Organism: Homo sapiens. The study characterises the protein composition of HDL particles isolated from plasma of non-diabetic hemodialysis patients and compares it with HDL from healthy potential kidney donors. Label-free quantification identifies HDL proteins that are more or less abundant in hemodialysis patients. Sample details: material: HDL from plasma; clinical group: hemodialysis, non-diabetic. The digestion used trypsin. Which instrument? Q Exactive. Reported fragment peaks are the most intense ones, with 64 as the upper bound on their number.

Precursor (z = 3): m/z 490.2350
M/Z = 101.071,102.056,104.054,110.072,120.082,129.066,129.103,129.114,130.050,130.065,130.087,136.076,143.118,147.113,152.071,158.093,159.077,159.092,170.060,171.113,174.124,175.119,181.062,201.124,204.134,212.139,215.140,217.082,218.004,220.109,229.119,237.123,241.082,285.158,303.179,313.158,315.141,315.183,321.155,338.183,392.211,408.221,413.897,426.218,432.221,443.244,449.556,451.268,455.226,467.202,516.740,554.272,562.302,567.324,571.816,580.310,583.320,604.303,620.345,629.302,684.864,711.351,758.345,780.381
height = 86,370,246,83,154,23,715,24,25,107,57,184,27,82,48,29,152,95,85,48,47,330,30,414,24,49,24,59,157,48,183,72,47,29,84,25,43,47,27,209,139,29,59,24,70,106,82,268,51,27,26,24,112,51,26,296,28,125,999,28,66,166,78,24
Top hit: KWQE[+57.0215]EMELYR
Confidence: about even
Could also be: KWQEE[+57.0215]MELYR (about even)
The doubt is over which residue is modified.
Protein match: Apolipoprotein A-I (APOA1, P02647); Species: Homo sapiens; Precursor neutral mass: 1467.683 Da
Fragment matches for the leading candidate:
| m/z | ion |
|---|---|
| 175.119 | y1 |
| 338.183 | y2 |
| 451.268 | y3 |
| 580.310 | y4 |
| 711.351 | y5 |
| 315.183 | b2 |
| 158.093 | b2(2+) |
| 443.244 | b3 |
| 629.302 | b4 |
| 758.345 | b5 |
| 321.155 | y2-NH3 |
| 562.302 | y4-H2O |
| 426.218 | b3-NH3 |
| 101.071 | immonium Q |
| 102.056 | immonium E |
| 104.054 | immonium M |
| 129.114 | immonium R |
| 136.076 | immonium Y |
| 159.092 | immonium W |